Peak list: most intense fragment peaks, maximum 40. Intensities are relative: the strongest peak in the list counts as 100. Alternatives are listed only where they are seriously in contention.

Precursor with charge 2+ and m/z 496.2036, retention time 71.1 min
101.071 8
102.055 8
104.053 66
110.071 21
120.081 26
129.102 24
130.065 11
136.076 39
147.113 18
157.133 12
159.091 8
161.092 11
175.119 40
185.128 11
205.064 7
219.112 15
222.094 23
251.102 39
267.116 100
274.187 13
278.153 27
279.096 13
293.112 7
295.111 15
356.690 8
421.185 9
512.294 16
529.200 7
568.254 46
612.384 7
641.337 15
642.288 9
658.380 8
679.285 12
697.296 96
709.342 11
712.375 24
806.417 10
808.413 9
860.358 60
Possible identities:
1) MYEFMDR (almost certain)
Elemental formula: C43H62N10O13S2 | Precursor mass error: -1.3 ppm | Matched intensity: 57% | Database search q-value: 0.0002 | Neutral mass: 990.393 Da
Assignments:
101.071 8 n/a
102.055 8 imm. E
104.053 66 imm. M
110.071 21 n/a
120.081 26 imm. F
129.102 24 n/a
130.065 11 n/a
136.076 39 imm. Y
147.113 18 n/a
157.133 12 n/a
159.091 8 n/a
161.092 11 n/a
175.119 40 y1
185.128 11 n/a
205.064 7 n/a
219.112 15 n/a
222.094 23 n/a
251.102 39 n/a
267.116 100 a2
274.187 13 n/a
278.153 27 n/a
279.096 13 n/a
293.112 7 internal YE
295.111 15 b2
356.690 8 n/a
421.185 9 y3
512.294 16 n/a
529.200 7 n/a
568.254 46 y4
612.384 7 n/a
641.337 15 n/a
642.288 9 n/a
658.380 8 n/a
679.285 12 y5-H2O
697.296 96 y5
709.342 11 n/a
712.375 24 n/a
806.417 10 n/a
808.413 9 n/a
860.358 60 y6

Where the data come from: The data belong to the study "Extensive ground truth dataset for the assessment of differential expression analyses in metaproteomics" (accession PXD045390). The protease used was trypsin. Note that the data were acquired on Orbitrap Exploris 480 with HCD fragmentation.